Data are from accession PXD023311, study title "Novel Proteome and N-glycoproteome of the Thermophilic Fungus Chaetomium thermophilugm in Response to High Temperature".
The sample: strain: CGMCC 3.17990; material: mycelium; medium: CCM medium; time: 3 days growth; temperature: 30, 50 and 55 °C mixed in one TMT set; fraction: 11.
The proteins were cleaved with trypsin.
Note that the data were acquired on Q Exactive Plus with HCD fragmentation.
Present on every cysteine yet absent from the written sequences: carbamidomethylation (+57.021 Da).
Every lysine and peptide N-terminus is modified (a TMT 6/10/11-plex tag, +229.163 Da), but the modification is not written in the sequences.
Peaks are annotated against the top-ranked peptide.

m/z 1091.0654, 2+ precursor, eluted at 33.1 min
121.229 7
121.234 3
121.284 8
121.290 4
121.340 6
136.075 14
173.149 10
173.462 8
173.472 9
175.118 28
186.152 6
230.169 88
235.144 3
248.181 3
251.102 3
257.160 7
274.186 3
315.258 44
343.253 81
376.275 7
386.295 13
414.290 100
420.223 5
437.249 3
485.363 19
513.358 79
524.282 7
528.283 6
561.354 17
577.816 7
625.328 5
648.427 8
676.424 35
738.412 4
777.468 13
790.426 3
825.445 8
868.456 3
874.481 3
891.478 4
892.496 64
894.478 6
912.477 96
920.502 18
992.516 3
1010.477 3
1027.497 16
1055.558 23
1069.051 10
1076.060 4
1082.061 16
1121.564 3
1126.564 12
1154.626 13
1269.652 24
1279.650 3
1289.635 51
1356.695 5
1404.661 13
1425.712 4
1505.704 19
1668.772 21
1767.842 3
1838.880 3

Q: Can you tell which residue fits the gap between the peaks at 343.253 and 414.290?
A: Difference 71.037, in line with alanine (A) (residue mass 71.037).

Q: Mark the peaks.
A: 175.12: y(1) +R; 274.19: y(2) +V; 437.25: y(3) +Y; 524.28: y(4) +S; 625.33: y(5) +T; 738.41: y(6) +L; 825.45: y(7) +S; 912.48: y(8) +S; 1027.50: y(9) +D; 1126.56: y(10) +V; 1289.64: y(11) +Y; 1404.66: y(12) +D; 1505.70: y(13) +T; 1668.77: y(14) +Y; 1767.84: y(15) +V; 1838.88: y(16) +A; 343.25: b(1) +L; 414.29: b(2) +A; 513.36: b(3) +V; 676.42: b(4) +Y; 777.47: b(5) +T; 892.50: b(6) +D; 1055.56: b(7) +Y; 1154.63: b(8) +V; 1269.65: b(9) +D; 1356.70: b(10) +S; 257.16: y(2)-NH3; 420.22: y(3)-NH3; 1010.48: y(9)-NH3; 874.48: b(6)-H2O; 1425.71: b(11)-H2O; 315.26: a(1); 386.30: a(2); 485.36: a(3); 648.43: a(4); 1082.06: precursor-H2O^2+; 251.10: internal SY; 136.08: imm(Y); 230.17: tag ion

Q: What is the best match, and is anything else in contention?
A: LAVYTDYVDSSLTSYVR
Match probability: 0.99

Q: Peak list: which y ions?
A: y1, y2, y3, y4, y5, y6, y7, y8, y9, y10, y11, y12, y13, y14, y15 and y16.

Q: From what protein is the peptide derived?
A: Peptide hydrolase (CTHT_0046490, G0S9N1, Chaetomium thermophilum), residues 279 to 295.

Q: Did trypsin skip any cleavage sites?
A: Count: 0.